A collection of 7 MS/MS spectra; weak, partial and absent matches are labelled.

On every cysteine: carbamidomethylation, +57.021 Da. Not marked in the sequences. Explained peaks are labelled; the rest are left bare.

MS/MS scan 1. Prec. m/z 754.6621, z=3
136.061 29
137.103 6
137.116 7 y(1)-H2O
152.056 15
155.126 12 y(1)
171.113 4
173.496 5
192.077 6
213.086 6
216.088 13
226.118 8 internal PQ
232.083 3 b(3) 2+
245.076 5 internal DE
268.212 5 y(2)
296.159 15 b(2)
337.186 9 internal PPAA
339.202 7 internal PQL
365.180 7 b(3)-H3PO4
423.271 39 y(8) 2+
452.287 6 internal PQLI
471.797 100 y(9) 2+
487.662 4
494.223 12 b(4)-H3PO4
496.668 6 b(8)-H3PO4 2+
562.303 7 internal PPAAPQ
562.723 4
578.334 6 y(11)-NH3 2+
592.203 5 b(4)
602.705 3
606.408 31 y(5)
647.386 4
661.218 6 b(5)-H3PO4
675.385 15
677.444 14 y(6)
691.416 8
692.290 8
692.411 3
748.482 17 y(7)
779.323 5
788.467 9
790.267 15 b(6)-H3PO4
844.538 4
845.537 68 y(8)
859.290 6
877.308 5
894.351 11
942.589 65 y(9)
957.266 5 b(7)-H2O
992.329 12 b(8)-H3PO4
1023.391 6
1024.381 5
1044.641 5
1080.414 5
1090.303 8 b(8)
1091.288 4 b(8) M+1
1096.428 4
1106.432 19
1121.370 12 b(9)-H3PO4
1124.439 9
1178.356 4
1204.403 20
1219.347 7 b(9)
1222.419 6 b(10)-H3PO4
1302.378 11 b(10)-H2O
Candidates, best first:
1) R[+10.0083]ES[+79.9663]ES[+79.9663]ESDETPPAAPQLIK[+8.0142] 98%
Modified residues: a heavy SILAC label on R1, phosphorylation on S3, phosphorylation on S5 and a heavy SILAC label on K19
Molecular formula: C75[13C]12H144N18[15N]6O41P2
Bonds covered: 12 of 18
Protein's organism: Homo sapiens

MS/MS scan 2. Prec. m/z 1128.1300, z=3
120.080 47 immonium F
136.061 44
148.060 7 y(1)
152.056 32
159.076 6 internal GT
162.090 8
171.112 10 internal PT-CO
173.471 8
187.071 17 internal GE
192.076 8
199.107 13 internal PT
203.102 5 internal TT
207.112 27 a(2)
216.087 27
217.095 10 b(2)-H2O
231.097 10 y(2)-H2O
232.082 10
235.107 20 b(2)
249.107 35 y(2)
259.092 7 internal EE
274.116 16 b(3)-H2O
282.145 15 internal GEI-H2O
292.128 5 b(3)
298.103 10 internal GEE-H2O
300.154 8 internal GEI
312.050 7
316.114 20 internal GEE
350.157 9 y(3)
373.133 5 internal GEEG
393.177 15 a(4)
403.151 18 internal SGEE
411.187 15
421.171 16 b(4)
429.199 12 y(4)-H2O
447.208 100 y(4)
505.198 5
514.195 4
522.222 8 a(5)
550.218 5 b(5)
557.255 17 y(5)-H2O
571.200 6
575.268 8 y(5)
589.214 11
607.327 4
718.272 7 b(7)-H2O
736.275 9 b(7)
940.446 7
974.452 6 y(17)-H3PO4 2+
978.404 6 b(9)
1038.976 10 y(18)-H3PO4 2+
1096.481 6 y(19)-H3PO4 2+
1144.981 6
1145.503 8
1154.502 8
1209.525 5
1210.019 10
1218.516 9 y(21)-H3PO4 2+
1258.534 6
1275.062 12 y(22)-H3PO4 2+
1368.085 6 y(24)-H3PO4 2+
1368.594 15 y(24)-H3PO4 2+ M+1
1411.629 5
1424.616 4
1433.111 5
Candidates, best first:
1) FSGEEGEIEDDES[+79.9663]GTENR[+10.0083]EEK[+8.0142]DNIQPTTE 75%
2) FSGEEGEIEDDESGT[+79.9663]ENR[+10.0083]EEK[+8.0142]DNIQPTTE 20%
The fragments leave the site open.
Protein's organism: Homo sapiens

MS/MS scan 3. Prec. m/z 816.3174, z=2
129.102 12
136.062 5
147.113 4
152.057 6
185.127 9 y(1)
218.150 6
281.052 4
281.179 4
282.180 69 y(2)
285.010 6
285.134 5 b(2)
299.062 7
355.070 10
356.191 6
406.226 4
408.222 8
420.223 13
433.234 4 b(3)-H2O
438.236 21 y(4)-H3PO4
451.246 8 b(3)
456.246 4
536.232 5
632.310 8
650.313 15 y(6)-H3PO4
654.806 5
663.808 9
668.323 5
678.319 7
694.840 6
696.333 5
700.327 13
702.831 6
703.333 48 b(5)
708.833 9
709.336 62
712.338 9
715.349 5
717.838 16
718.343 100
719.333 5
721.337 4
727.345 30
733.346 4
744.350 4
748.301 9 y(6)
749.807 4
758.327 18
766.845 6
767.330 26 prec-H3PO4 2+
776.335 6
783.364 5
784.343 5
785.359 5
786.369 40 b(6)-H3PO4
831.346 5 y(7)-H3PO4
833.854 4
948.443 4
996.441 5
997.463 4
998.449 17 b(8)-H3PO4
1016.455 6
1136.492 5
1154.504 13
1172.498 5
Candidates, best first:
1) HFR[+10.0083]HDT[+79.9663]PDSS[+79.9663]PR[+10.0083] 90%
2) HFR[+10.0083]HDT[+79.9663]PDS[+79.9663]SPR[+10.0083] 5%
The fragments leave the site open.
Modified residues: a heavy SILAC label on R3, phosphorylation on T6, phosphorylation on S10 and a heavy SILAC label on R12
Molecular formula: C49[13C]12H92N14[15N]8O26P2
Bonds covered: 6 of 11
Protein's organism: Homo sapiens

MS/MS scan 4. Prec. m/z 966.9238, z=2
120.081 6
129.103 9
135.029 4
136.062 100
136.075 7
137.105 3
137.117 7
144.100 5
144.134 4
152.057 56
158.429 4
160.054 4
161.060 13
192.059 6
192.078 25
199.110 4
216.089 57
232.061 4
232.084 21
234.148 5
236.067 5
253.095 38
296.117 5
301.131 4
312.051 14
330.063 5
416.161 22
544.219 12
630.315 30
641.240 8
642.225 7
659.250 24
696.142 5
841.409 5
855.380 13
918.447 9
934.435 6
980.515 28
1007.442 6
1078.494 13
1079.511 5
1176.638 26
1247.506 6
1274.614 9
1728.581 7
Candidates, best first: no confident match

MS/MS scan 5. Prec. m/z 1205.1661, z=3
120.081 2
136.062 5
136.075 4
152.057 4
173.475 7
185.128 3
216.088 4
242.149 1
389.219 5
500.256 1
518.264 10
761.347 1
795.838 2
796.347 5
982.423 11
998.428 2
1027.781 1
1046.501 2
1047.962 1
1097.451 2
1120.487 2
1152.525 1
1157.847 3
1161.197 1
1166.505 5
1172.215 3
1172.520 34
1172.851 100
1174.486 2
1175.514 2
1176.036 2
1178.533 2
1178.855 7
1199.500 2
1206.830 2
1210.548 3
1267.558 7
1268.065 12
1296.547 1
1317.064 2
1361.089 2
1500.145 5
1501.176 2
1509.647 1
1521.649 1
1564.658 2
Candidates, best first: not identified

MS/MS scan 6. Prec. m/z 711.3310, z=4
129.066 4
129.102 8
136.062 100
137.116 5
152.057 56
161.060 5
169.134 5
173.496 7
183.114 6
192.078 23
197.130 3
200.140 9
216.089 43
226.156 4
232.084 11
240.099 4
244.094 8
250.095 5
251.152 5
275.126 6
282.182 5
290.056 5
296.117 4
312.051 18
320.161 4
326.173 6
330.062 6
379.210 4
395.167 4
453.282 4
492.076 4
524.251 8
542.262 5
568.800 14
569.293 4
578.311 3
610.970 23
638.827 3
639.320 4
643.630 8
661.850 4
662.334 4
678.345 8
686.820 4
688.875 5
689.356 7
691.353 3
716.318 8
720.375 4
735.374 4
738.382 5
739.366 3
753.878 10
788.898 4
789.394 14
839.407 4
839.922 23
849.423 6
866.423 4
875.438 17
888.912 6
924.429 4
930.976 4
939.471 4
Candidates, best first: unidentified

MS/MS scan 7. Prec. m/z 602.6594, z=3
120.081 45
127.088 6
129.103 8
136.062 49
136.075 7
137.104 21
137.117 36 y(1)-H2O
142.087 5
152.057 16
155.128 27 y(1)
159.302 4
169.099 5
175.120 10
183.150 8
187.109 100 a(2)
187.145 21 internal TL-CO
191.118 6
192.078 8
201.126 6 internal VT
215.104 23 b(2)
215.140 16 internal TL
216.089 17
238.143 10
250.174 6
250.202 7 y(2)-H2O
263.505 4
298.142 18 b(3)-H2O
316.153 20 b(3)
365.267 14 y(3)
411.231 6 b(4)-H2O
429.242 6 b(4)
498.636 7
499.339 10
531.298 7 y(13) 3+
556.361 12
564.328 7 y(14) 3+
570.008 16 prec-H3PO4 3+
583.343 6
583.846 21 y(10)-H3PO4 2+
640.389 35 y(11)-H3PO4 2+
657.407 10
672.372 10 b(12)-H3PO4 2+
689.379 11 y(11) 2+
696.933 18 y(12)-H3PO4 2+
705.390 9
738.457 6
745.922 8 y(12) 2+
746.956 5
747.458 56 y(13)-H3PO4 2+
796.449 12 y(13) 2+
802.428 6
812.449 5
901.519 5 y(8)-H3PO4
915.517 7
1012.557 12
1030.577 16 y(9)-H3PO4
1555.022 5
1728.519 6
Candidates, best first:
1) DVTLLK[+8.0142]ETER[+10.0083]AS[+79.9663]PIK[+8.0142] 90%
2) DVTLLK[+8.0142]ET[+79.9663]ER[+10.0083]ASPIK[+8.0142] 5%
The fragments leave the site open.
Modified residues: a heavy SILAC label on K6, a heavy SILAC label on R10, phosphorylation on S12 and a heavy SILAC label on K15
Molecular formula: C56[13C]18H131N12[15N]8O28P
Bonds covered: 6 of 14
Protein's organism: Homo sapiens

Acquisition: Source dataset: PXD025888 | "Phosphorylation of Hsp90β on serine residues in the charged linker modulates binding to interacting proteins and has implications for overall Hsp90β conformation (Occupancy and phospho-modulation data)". Organism: Homo sapiens. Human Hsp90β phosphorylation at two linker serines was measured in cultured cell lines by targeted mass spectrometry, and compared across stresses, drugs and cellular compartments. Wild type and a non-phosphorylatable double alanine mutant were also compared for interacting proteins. Mass spectrometer: Orbitrap Fusion.